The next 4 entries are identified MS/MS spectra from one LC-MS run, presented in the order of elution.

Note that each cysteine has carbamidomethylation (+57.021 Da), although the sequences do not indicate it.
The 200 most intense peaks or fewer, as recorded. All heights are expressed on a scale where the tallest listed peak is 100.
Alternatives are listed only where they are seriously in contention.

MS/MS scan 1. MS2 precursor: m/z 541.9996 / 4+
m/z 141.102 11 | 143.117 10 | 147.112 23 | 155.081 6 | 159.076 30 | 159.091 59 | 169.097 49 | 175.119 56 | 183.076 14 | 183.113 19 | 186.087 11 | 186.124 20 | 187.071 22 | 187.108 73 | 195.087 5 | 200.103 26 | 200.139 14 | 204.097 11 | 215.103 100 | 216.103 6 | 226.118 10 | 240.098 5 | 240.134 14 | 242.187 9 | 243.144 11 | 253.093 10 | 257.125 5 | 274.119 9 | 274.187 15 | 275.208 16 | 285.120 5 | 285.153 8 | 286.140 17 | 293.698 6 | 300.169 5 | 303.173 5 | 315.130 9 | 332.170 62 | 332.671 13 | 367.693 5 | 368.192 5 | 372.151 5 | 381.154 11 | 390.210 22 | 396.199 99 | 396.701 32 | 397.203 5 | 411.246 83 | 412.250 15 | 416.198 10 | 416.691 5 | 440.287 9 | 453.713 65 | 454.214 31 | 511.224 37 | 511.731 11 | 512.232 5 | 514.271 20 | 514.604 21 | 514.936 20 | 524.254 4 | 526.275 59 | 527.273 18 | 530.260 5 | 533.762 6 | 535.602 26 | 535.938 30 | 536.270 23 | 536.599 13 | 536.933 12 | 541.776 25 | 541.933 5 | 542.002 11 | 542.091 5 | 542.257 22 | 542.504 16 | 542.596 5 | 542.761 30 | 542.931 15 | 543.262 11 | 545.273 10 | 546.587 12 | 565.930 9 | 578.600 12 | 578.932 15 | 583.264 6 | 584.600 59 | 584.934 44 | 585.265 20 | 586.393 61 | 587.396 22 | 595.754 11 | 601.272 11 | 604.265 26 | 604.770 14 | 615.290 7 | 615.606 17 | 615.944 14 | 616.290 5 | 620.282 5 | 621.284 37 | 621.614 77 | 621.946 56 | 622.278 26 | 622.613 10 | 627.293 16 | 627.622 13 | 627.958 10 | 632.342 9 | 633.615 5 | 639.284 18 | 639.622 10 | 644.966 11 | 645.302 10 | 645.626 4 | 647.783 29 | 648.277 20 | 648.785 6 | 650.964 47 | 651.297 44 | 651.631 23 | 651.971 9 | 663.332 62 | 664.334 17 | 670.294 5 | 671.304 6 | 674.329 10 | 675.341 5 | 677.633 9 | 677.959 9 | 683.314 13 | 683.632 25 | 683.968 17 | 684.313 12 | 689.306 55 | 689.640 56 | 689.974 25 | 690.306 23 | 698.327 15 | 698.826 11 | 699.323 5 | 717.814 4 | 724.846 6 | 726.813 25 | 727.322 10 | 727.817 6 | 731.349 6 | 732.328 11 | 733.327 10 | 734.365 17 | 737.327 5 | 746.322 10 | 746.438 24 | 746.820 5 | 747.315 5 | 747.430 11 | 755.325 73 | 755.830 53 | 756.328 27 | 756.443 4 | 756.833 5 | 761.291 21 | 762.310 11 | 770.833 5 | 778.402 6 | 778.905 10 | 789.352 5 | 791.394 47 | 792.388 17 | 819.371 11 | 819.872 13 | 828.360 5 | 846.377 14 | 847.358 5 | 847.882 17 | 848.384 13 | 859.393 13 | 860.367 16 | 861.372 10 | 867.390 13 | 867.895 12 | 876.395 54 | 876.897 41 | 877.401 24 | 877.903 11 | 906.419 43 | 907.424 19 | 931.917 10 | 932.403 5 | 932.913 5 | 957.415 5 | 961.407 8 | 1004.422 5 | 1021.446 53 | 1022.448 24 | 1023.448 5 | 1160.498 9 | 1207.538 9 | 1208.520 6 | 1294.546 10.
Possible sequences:
1. VDAQGGKGGTSWDDGAHDHVR (0.99)
Calculated mass: 2163.9682 Da
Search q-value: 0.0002
Marked peaks: 215.103 is b2 | 396.199 is y7²⁺ | 411.246 is y3 | 187.108 is a2 | 755.325 is y14²⁺ | 453.713 is y8²⁺ | 663.332 is y5 | 332.170 is y5²⁺ | 159.091 is imm W | 526.275 is y4 | 584.600 is y17³⁺ | 689.640 is y20³⁺+i | 175.119 is y1 | 689.306 is y20³⁺ | 876.395 is y17²⁺ | 755.830 is y14²⁺+i | 1021.446 is y9 | 650.964 is y19³⁺ | 791.394 is y7 | 651.297 is y19³⁺+i | 584.934 is y17³⁺+i | 906.419 is y8 | 876.897 is y17²⁺+i | 621.284 is b13-H2O²⁺ | 511.224 is y9²⁺ | 396.701 is y7²⁺+i | 454.214 is y8²⁺+i | 159.076 is int. GT | 647.783 is y11²⁺ | 756.328 is y14²⁺+2i | 200.103 is int. AQ | 604.265 is y10²⁺ | 726.813 is y13²⁺ | 689.974 is y20³⁺+2i | 877.401 is y17²⁺+2i | 1022.448 is y9+i | 651.631 is y19³⁺+2i | 690.306 is y20³⁺+3i | 542.257 is precursor⁴⁺+i | 187.071 is int. DA | 186.124 is int. GK | 585.265 is y17³⁺+2i | 907.424 is y8+i | 847.882 is y16²⁺ | 664.334 is y5+i | 734.365 is y6 | 286.140 is b3 | 542.504 is precursor⁴⁺+2i | 627.293 is y18³⁺ | 274.187 is y2 | 412.250 is y3+i | 604.770 is y10²⁺+i | 819.872 is y15²⁺+i | 332.671 is y5²⁺+i | 867.390 is y17-H2O²⁺ | 627.622 is y18³⁺+i | 848.384 is y16²⁺+i | 867.895 is y17-H2O²⁺+i | 546.587 is y15³⁺ | 381.154 is int. DGAH | 595.754 is y10-NH3²⁺ | 542.002 is precursor⁴⁺ | 511.731 is y9²⁺+i | 877.903 is y17²⁺+3i | 243.144 is int. GGK | 819.371 is y15²⁺ | 186.087 is int. QG | 931.917 is y18-NH3²⁺ | 746.322 is y14-H2O²⁺ | 253.093 is int. HD | 1294.546 is y11 | 627.958 is y18³⁺+2i | 651.971 is y19³⁺+3i | 315.130 is int. DAQ | 274.119 is int. SW | 1207.538 is y10 | 746.820 is y14-H2O²⁺+i | 747.315 is y14-H2O²⁺+2i | 1004.422 is y9-NH3 | 257.125 is int. AQG | 512.232 is y9²⁺+2i | 1023.448 is y9+2i | 372.151 is int. DAQG | 300.169 is int. GGKG | 756.833 is y14²⁺+3i | 367.693 is y6²⁺ | 397.203 is y7²⁺+2i | 717.814 is y13-H2O²⁺

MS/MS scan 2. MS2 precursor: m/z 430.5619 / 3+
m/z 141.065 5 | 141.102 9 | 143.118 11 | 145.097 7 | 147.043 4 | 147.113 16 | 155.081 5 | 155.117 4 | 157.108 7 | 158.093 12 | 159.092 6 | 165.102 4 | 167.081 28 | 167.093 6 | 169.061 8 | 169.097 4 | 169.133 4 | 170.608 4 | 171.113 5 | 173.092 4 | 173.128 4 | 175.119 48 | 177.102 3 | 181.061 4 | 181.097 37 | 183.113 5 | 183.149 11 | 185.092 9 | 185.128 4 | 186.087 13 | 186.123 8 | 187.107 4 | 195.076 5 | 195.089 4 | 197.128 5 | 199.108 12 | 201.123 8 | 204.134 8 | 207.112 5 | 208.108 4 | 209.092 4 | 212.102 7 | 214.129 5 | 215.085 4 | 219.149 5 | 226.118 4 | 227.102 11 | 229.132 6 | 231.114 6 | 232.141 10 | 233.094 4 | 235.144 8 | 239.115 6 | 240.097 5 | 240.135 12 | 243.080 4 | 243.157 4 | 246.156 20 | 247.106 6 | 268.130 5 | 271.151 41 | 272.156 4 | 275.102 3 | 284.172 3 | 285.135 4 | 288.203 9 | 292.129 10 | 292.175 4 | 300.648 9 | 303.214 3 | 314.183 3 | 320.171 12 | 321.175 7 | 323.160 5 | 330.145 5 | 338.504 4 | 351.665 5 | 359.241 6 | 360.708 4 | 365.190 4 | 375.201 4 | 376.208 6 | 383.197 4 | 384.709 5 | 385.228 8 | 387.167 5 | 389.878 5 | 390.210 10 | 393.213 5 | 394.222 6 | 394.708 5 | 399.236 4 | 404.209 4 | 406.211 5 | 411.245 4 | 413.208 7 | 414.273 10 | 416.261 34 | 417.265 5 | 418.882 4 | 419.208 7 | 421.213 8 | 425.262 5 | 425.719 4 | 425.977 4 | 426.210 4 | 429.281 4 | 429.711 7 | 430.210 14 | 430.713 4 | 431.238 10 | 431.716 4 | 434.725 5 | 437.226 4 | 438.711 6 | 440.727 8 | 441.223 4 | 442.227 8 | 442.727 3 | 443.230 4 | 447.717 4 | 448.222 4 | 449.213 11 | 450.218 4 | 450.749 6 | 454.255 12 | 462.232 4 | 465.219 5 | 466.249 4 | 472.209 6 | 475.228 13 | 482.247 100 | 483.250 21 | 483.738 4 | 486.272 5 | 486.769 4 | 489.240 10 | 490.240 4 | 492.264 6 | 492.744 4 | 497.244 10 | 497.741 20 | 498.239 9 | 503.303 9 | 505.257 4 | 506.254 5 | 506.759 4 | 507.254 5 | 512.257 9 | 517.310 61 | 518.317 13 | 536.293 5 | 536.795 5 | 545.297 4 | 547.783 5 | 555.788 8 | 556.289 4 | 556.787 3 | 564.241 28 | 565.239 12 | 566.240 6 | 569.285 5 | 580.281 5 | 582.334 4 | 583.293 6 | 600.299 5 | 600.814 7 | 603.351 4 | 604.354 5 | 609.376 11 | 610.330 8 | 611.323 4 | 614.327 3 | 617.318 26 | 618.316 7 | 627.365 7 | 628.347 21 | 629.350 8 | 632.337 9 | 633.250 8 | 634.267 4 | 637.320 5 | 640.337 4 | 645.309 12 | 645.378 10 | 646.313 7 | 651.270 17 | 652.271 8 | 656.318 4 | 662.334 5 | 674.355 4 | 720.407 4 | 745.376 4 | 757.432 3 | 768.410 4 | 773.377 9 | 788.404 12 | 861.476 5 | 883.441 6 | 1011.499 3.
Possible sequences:
1. RGGPNYQTGLAR (0.99)
Calculated mass: 1288.6636 Da
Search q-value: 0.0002
Marked peaks: 482.247 is b5 | 517.310 is y5 | 175.119 is y1 | 271.151 is b3 | 416.261 is y4 | 617.318 is a6 | 628.347 is y6-NH3 | 483.250 is b5+i | 246.156 is y2 | 518.317 is y5+i | 645.309 is b6 | 454.255 is a5 | 158.093 is y1-NH3 | 629.350 is y6-NH3+i | 618.316 is a6+i | 646.313 is b6+i | 157.108 is y1-H2O | 212.102 is int. GGP | 229.132 is y2-NH3 | 359.241 is y3 | 323.160 is b6²⁺ | 417.265 is y4+i | 465.219 is b5-NH3 | 214.129 is b2 | 272.156 is b3+i | 399.236 is y4-NH3 | 243.157 is a3 | 314.183 is y6-H2O²⁺

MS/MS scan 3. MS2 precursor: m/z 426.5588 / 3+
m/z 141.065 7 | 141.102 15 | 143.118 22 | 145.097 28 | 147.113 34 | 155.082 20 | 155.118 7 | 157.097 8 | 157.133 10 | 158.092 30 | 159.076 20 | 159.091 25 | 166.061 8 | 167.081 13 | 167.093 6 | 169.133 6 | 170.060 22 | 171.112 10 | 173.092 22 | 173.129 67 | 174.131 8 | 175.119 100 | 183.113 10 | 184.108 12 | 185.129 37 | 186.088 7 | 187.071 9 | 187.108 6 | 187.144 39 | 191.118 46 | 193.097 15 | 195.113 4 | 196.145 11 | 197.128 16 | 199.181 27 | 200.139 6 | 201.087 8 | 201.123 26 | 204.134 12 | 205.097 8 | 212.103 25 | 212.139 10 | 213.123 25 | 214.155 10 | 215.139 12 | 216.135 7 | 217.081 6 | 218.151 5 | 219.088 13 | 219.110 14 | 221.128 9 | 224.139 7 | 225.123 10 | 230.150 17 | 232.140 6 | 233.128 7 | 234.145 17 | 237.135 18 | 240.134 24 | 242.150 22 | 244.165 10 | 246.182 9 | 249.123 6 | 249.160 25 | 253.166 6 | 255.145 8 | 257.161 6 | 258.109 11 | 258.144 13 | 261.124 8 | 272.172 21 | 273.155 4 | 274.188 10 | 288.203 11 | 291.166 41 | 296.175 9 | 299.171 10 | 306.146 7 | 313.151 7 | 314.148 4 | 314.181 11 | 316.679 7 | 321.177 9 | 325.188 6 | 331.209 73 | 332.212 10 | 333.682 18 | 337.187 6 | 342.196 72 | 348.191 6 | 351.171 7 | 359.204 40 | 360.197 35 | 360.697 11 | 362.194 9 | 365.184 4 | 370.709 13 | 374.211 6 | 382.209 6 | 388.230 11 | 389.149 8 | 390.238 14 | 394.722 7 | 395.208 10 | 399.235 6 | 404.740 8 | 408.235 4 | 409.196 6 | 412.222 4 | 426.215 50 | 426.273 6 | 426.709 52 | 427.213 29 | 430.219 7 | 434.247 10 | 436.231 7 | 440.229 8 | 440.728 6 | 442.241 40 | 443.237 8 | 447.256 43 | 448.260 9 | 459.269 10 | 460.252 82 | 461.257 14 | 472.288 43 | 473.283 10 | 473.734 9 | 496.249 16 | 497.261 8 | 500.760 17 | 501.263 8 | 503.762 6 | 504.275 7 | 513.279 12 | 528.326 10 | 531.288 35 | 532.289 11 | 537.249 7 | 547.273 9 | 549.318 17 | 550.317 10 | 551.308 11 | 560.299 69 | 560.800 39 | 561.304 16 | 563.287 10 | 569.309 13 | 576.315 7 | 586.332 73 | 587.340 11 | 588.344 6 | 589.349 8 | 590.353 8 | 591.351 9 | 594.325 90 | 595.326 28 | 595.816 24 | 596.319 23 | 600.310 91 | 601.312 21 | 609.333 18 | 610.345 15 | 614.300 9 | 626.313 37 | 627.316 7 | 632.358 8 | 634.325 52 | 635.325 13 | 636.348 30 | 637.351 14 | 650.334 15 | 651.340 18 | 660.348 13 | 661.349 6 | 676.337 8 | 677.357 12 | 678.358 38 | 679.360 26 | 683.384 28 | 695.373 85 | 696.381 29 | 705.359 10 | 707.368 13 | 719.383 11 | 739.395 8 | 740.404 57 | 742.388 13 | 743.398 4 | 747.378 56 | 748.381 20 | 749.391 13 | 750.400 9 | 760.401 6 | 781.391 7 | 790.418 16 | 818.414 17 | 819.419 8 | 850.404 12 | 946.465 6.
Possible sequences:
1. SALRGDFAEGVR (0.99)
Calculated mass: 1276.6524 Da
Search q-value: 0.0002
Marked peaks: 175.119 is y1 | 600.310 is b6 | 460.252 is y4 | 331.209 is y3 | 560.299 is y10²⁺ | 747.378 is b7 | 442.241 is y4-H2O | 560.800 is y10²⁺+i | 678.358 is y6 | 531.288 is y5 | 158.092 is y1-NH3 | 679.360 is y6+i | 595.816 is y11²⁺ | 596.319 is y11²⁺+i | 601.312 is b6+i | 748.381 is b7+i | 159.076 is b2 | 818.414 is b8 | 561.304 is y10²⁺+2i | 790.418 is a8 | 461.257 is y4+i | 660.348 is y6-H2O | 749.391 is b7+2i | 513.279 is y5-H2O | 850.404 is y8 | 314.181 is y3-NH3 | 532.289 is y5+i | 719.383 is a7 | 258.109 is int. AEG | 332.212 is y3+i | 274.188 is y2 | 244.165 is a3 | 750.400 is b7+3i | 819.419 is b8+i | 141.065 is b2-H2O | 257.161 is y2-NH3 | 661.349 is y6-H2O+i | 365.184 is b7-H2O²⁺

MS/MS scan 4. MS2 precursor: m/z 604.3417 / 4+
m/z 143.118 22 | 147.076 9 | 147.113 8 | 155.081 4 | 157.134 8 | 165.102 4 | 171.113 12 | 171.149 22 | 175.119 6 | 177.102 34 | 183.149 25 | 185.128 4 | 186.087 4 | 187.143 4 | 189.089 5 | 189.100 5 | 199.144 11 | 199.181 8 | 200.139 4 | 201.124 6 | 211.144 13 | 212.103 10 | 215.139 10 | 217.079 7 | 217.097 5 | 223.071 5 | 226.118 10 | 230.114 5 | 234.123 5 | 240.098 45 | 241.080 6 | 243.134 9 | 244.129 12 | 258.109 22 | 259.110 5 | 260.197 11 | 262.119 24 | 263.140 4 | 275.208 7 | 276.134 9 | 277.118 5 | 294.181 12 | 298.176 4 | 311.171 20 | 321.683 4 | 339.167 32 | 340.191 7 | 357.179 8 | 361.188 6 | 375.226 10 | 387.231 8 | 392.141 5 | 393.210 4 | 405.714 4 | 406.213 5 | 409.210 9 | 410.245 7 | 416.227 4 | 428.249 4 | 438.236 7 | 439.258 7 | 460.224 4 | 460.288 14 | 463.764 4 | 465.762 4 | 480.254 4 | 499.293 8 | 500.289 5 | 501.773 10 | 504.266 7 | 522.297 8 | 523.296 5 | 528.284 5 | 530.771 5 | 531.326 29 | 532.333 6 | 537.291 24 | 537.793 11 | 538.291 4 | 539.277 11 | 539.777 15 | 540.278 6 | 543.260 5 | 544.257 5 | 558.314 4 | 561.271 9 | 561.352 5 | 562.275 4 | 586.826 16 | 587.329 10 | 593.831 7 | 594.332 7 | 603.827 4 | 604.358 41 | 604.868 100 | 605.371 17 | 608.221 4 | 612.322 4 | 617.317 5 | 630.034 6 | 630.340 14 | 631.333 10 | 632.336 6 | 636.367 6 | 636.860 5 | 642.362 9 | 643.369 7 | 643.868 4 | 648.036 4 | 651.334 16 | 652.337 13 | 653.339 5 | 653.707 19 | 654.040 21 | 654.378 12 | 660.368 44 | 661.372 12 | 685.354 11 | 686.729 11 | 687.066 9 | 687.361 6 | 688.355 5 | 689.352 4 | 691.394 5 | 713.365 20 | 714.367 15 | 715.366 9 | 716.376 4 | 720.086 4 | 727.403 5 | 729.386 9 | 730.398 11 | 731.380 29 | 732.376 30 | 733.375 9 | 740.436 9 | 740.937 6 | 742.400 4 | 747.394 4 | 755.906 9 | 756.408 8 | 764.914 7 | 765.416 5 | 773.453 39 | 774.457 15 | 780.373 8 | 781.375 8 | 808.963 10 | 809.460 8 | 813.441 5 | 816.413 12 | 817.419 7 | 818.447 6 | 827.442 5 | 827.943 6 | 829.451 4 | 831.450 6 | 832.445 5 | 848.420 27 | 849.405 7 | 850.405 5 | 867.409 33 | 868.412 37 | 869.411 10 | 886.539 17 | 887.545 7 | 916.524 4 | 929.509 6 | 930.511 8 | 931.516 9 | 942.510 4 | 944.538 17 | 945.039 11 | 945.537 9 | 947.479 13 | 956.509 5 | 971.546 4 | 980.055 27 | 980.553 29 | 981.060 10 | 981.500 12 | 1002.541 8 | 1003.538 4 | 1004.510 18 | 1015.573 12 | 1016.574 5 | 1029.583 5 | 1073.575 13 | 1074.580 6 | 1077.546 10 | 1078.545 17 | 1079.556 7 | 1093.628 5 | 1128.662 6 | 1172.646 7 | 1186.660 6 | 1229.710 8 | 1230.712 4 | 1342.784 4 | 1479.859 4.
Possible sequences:
1. EQVVAGTLHHLTLEILEAGQKK (0.99)
Calculated mass: 2413.3329 Da
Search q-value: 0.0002
Marked peaks: 240.098 is b2-H2O | 660.368 is y6 | 773.453 is y7 | 339.167 is b3-H2O | 980.553 is y18²⁺+i | 531.326 is y5 | 980.055 is y18²⁺ | 258.109 is b2 | 654.040 is y18³⁺+i | 653.707 is y18³⁺ | 944.538 is y17²⁺ | 886.539 is y8 | 774.457 is y7+i | 460.288 is y4 | 654.378 is y18³⁺+2i | 661.372 is y6+i | 1015.573 is y9 | 945.039 is y17²⁺+i | 686.729 is y19³⁺ | 685.354 is b7 | 981.060 is y18²⁺+2i | 808.963 is y14²⁺ | 740.436 is y13²⁺ | 945.537 is y17²⁺+2i | 687.066 is y19³⁺+i | 642.362 is y6-H2O | 755.906 is b14-H2O²⁺ | 147.113 is y1 | 756.408 is b14-H2O²⁺+i | 1229.710 is y11 | 387.231 is y7²⁺ | 499.293 is y9-H2O²⁺ | 809.460 is y14²⁺+i | 357.179 is b3 | 764.914 is b14²⁺ | 887.545 is y8+i | 275.208 is y2 | 438.236 is b4-H2O | 643.369 is y6-H2O+i | 630.034 is y17³⁺ | 740.937 is y13²⁺+i | 532.333 is y5+i | 241.080 is b2-NH3 | 1128.662 is y10 | 259.110 is b2+i | 1016.574 is y9+i | 230.114 is a2 | 1029.583 is y19²⁺ | 765.416 is b14²⁺+i | 321.683 is y6-H2O²⁺ | 942.510 is b17²⁺ | 971.546 is y18-NH3²⁺ | 1479.859 is y13 | 1342.784 is y12 | 1230.712 is y11+i
Looks chimeric with: GLKEAMTPLSEFEDKL [z=3] - 171.113 is b2 | 260.197 is y2 | 375.226 is y3 | 428.249 is b4 | 504.266 is y4 | 651.334 is y5 | 731.380 is b7 | 780.373 is y6 | 867.409 is y7 | 1077.546 is y9

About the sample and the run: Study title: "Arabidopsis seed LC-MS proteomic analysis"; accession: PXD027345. Sample source (organism): Arabidopsis thaliana. Freeze-dried seeds extracted in Tris/sucrose/KCl/MgCl2 buffer with cycloheximide and chloramphenicol; chloroform/methanol precipitation; tryptic digest; Oasis HLB SPE cleanup; nanoAcquity 2-D UPLC coupled to Q Exactive HF. Cleaved with trypsin. Data were collected with HCD fragmentation on Q Exactive HF.